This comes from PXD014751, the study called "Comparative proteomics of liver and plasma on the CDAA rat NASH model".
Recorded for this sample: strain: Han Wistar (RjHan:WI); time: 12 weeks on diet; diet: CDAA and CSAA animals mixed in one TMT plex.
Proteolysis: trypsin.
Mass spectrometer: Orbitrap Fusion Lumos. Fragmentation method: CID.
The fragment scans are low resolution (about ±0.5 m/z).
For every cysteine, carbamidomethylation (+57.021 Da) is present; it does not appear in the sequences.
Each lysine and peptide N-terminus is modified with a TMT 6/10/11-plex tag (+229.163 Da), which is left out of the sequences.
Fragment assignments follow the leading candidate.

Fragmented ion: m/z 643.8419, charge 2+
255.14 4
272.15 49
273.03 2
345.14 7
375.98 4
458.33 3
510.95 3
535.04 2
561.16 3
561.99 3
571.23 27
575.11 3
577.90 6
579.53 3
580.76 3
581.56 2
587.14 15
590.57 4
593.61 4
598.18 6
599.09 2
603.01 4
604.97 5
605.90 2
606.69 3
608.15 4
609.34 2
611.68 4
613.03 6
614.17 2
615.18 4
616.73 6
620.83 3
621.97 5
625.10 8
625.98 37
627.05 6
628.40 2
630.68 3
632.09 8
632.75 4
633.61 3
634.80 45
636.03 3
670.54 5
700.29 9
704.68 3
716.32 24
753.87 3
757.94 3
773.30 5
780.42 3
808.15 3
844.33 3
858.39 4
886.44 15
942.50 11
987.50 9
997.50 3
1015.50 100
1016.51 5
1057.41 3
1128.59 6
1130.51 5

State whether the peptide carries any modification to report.
None.

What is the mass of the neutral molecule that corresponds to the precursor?
The expression (m/z − 1.00728) × 2 evaluates to 1285.669 Da.

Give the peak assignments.
272.15 -> y2; 571.23 -> y5; 700.29 -> y6; 942.50 -> y8; 345.14 -> b1; 458.33 -> b2; 587.14 -> b3; 716.32 -> b4; 773.30 -> b5; 886.44 -> b6; 1015.50 -> b7; 255.14 -> y2-NH3; 997.50 -> b7-H2O; 858.39 -> a6; 987.50 -> a7; 634.80 -> p-H2O++; 1016.51 -> b7 M+1

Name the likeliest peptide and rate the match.
DLEEGLEPR
Probability correct: 99%

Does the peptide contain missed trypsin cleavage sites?
None were missed.

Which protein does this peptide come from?
Peroxisomal ATPase PEX6 (Pex6, P54777), residues 930 to 938.

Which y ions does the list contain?
y2, y5, y6 and y8.

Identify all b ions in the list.
b1, b2, b3, b4, b5, b6 and b7.